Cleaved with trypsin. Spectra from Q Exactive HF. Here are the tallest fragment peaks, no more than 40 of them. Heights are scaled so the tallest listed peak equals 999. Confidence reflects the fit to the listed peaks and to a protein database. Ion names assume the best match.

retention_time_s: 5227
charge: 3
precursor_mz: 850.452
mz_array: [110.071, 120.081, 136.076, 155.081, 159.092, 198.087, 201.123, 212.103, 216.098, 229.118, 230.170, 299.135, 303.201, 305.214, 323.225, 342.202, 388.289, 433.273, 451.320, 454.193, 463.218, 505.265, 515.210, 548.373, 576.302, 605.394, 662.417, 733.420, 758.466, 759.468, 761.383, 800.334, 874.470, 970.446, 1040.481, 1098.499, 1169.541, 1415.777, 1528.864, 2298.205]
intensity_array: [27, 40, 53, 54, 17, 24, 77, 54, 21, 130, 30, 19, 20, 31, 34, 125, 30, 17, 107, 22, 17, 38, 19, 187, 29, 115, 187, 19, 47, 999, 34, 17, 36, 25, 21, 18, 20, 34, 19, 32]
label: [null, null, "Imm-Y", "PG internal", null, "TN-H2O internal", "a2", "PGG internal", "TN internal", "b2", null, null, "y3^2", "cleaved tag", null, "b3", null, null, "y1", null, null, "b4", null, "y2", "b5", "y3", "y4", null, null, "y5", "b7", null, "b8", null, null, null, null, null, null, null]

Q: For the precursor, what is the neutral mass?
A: 2548.334 Da, from (m/z − 1.00728) × 3.

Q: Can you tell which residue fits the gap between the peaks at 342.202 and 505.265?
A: The residue matching the gap of 163.063 is tyrosine (Y), residue mass 163.063.

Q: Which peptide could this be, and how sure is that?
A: DLLYAQGLGDITDTNTVPGGPK(+304.21)
Estimated probability: 0.99

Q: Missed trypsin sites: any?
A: None were missed.

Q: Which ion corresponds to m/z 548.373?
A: The peak at m/z 548.373 belongs to y2, i.e. the last 2 residues (PK), charge 1+.